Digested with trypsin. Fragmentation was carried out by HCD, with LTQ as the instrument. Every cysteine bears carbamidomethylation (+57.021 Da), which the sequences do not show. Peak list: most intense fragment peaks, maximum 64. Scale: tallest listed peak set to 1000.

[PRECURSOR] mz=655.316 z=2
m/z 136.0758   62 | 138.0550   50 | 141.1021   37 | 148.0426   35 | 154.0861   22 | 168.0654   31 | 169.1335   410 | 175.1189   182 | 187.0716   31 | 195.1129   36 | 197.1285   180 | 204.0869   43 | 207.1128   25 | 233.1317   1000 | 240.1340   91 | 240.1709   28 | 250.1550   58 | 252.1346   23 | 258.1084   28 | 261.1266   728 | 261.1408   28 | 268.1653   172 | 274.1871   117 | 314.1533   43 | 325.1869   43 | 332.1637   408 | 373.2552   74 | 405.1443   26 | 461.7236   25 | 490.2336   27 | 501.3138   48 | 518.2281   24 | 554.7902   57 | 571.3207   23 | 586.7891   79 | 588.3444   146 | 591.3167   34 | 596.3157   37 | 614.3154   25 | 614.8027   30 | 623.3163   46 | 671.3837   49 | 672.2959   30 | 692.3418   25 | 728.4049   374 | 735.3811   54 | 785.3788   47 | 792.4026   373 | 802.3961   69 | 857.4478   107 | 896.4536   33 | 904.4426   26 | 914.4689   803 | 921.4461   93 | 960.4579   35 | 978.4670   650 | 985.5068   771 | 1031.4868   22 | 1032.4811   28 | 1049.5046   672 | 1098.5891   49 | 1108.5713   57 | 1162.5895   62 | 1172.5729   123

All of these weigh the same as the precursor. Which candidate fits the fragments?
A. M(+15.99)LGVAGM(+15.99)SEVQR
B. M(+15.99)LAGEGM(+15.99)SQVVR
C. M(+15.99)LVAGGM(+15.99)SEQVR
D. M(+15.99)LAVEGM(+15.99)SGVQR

B

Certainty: 0.99
What each peak is: y1 (175.1189), internal-GE (187.0716), b2-CH4SO (197.1285), a2 (233.1317), internal-AGE (258.1084), b2 (261.1266), b3-CH4SO (268.1653), y2 (274.1871), b3-H2O (314.1533), b4-CH4SO (325.1869), b3 (332.1637), y3 (373.2552), a5 (490.2336), y4 (501.3138), b5 (518.2281), y5-NH3 (571.3207), y5 (588.3444), precursor-CH4SO++ (623.3163), y6-CH4SO (671.3837), y7-CH4SO (728.4049), y6 (735.3811), y7 (792.4026), y8-CH4SO (857.4478), y9-CH4SO (914.4689), y8 (921.4461), y9-H2O (960.4579), y9 (978.4670), y10-CH4SO (985.5068), y10-H2O (1031.4868), y10-NH3 (1032.4811), y10 (1049.5046), y11-CH4SO (1098.5891), y11 (1162.5895)